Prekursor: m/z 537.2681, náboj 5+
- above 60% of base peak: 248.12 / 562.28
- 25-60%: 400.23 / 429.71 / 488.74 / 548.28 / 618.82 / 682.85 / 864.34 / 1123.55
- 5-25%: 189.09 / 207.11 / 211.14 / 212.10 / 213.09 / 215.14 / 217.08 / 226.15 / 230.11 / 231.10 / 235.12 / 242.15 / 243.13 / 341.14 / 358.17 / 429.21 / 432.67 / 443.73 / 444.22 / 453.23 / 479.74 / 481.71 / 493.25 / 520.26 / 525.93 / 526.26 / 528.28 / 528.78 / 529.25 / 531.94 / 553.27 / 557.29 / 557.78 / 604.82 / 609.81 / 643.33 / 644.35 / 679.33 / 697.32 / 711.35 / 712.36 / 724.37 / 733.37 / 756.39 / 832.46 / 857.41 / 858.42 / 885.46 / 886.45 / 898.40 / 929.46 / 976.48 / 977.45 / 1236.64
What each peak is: y(15)³⁺ at 562.28, y(3) at 400.23, y(9)-H2O²⁺ at 548.28, a(2) at 215.14, y(9)²⁺ at 557.29, b(2) at 243.13, internal-NKD at 358.17, y(7) at 886.45, y(8)²⁺ at 493.25, b(10)²⁺ at 528.28, b(8) at 885.46, y(12)-H2O²⁺ at 712.36, internal-DPQ at 341.14, y(7)²⁺ at 443.73, internal-PHHTAV at 643.33
Candidate: IEPHHTAVLGEGDNVQVENKDPQR, 90%
Modified residues: none
Theoretical neutral mass: 2681.3158 Da
Mass error: -4.3 ppm
Matched intensity: 27%
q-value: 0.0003
Taxon: Cricetulus griseus
Stretches of unproven order: I1-E2, P3-V8, E11-V15, E18-D21, P22-R24

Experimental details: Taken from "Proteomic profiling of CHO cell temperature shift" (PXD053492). The analysed material came from Cricetulus griseus. The sample: strain: CHO-K1 (monoclonal antibody producing); material: cells; medium: SFM-II; treatment: temperature shift to 31 °C. Digestion: trypsin. Which instrument and fragmentation? Orbitrap Eclipse and HCD.